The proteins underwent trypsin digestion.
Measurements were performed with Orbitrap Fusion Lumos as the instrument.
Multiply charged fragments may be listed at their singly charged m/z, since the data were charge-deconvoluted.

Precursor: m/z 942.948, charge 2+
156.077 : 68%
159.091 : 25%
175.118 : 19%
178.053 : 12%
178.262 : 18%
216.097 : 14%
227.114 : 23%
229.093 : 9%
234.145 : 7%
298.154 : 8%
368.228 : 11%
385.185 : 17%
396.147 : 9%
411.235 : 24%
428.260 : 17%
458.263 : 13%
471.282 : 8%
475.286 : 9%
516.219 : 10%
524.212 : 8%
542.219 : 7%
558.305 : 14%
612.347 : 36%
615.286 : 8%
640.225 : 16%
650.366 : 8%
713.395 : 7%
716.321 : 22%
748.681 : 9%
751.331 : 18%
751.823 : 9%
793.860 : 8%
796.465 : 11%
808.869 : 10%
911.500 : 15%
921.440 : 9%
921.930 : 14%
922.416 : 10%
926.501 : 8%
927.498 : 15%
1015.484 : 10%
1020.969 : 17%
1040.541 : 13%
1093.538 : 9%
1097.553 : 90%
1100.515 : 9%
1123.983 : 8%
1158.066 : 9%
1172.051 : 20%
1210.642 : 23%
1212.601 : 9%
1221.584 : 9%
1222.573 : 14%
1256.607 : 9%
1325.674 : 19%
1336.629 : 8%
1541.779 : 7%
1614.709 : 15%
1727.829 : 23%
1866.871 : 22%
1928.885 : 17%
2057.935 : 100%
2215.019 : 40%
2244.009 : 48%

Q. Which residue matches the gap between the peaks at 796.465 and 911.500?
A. Delta = 115.035; match: aspartate (D) (residue mass 115.027).

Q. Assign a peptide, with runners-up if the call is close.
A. ETNNTDLGEDAIHQLSK 99%

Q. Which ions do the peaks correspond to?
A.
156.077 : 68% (unknown)
159.091 : 25% (unknown)
175.118 : 19% (unknown)
178.053 : 12% (unknown)
178.262 : 18% (unknown)
216.097 : 14% (unknown)
227.114 : 23% (unknown)
229.093 : 9% (unknown)
234.145 : 7% (y2)
298.154 : 8% (unknown)
368.228 : 11% (unknown)
385.185 : 17% (unknown)
396.147 : 9% (unknown)
411.235 : 24% (unknown)
428.260 : 17% (unknown)
458.263 : 13% (y4-NH3)
471.282 : 8% (unknown)
475.286 : 9% (y4)
516.219 : 10% (unknown)
524.212 : 8% (unknown)
542.219 : 7% (b5-H2O)
558.305 : 14% (unknown)
612.347 : 36% (y5)
615.286 : 8% (unknown)
640.225 : 16% (unknown)
650.366 : 8% (unknown)
713.395 : 7% (unknown)
716.321 : 22% (unknown)
748.681 : 9% (unknown)
751.331 : 18% (unknown)
751.823 : 9% (unknown)
793.860 : 8% (unknown)
796.465 : 11% (y7)
808.869 : 10% (unknown)
911.500 : 15% (y8)
921.440 : 9% (unknown)
921.930 : 14% (unknown)
922.416 : 10% (unknown)
926.501 : 8% (unknown)
927.498 : 15% (unknown)
1015.484 : 10% (unknown)
1020.969 : 17% (unknown)
1040.541 : 13% (y9)
1093.538 : 9% (unknown)
1097.553 : 90% (y10)
1100.515 : 9% (unknown)
1123.983 : 8% (unknown)
1158.066 : 9% (unknown)
1172.051 : 20% (unknown)
1210.642 : 23% (y11)
1212.601 : 9% (unknown)
1221.584 : 9% (unknown)
1222.573 : 14% (unknown)
1256.607 : 9% (unknown)
1325.674 : 19% (y12)
1336.629 : 8% (unknown)
1541.779 : 7% (unknown)
1614.709 : 15% (unknown)
1727.829 : 23% (unknown)
1866.871 : 22% (unknown)
1928.885 : 17% (unknown)
2057.935 : 100% (unknown)
2215.019 : 40% (unknown)
2244.009 : 48% (unknown)

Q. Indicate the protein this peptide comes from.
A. WD repeat-containing protein 75 second beta-propeller domain-containing protein (Wdr75, Q3TI30), residues 793 to 809.